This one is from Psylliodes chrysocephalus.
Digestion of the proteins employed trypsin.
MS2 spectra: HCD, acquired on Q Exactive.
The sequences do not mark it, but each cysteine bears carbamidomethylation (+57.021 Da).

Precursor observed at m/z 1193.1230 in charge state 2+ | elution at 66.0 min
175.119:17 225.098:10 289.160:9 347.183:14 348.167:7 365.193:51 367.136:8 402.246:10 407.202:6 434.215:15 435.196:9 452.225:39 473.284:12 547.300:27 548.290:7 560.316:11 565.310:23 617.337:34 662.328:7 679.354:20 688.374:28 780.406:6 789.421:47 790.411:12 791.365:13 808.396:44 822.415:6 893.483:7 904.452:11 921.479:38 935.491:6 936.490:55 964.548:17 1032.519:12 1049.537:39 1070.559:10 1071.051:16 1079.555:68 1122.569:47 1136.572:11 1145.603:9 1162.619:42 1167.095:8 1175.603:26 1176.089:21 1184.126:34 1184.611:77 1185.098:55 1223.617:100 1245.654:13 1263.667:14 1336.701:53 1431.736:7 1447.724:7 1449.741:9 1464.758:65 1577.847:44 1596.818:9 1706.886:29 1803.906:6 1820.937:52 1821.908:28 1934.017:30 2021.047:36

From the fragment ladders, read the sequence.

At charge 2+, a precursor m/z of 1193.1230 gives a neutral mass of 2384.231 Da.

y ions read from the C-terminal end; the starting point is water plus a proton (19.018):
y1 175.119: +156.101 = R
y2 289.160: +114.041 = N
y3 402.246: +113.086 = L/I
y4 473.284: +71.038 = A
y5 560.316: +87.032 = S
y6 617.337: +57.021 = G
y7 688.374: +71.037 = A
y8 789.421: +101.047 = T
y9 936.490: +147.069 = F
y10 1122.569: +186.079 = W
y11 1223.617: +101.048 = T
y12 1336.701: +113.084 = L/I
y13 1464.758: +128.057 = Q
y14 1577.847: +113.089 = L/I
y15 1706.886: +129.039 = E
y16 1820.937: +114.051 = N
y17 1934.017: +113.080 = L/I
y18 2021.047: +87.030 = S
The last y ion falls 364.19 short of MH+, which corresponds to a gap (residues unknown)

b-ion series, N-terminus onward, starting at 1.007 (a proton):
b ion 365.193: +364.186 = a gap (residues unknown)
b ion 452.225: +87.032 = S
b ion 565.310: +113.085 = L/I
b ion 679.354: +114.044 = N
b ion 808.396: +129.042 = E
b ion 921.479: +113.083 = L/I
b ion 1049.537: +128.058 = Q
b ion 1162.619: +113.082 = L/I
b ion 1263.667: +101.048 = T
b ion 1449.741: +186.074 = W
b ion 1596.818: +147.077 = F

That gives (364.186 Da)SLNELQLTWFTAGSALNR; these steps do not settle the rest. I and L are not distinguished.

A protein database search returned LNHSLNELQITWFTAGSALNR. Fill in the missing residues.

LNH weighs 364.186, for the gap of 364.186.
Whole peptide: calculated 2384.224 Da, measured 2384.231.

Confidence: 0.99
Peak identities: y1 at 175.119; y2 at 289.160; y3 at 402.246; y4 at 473.284; y5 at 560.316; y6 at 617.337; y7 at 688.374; y8 at 789.421; y9 at 936.490; y10 at 1122.569; y11 at 1223.617; y12 at 1336.701; y13 at 1464.758; y14 at 1577.847; y15 at 1706.886; y16 at 1820.937; y17 at 1934.017; y18 at 2021.047; y19²⁺ at 1079.555; y20²⁺ at 1136.572; b3 at 365.193; b4 at 452.225; b5 at 565.310; b6 at 679.354; b7 at 808.396; b8 at 921.479; b9 at 1049.537; b10 at 1162.619; b11 at 1263.667; b12 at 1449.741; b13 at 1596.818; y13-NH3 at 1447.724; y16-NH3 at 1803.906; y19-H2O²⁺ at 1070.559; y19-NH3²⁺ at 1071.051; b3-H2O at 347.183; b3-NH3 at 348.167; b4-H2O at 434.215; b4-NH3 at 435.196; b5-H2O at 547.300; b6-NH3 at 662.328; b7-NH3 at 791.365; b8-NH3 at 904.452; b9-NH3 at 1032.519; b10-NH3 at 1145.603; b11-H2O at 1245.654; b12-H2O at 1431.736; a8 at 893.483; prec-NH3²⁺ at 1184.611; int(HS) at 225.098; int(ITWF) at 548.290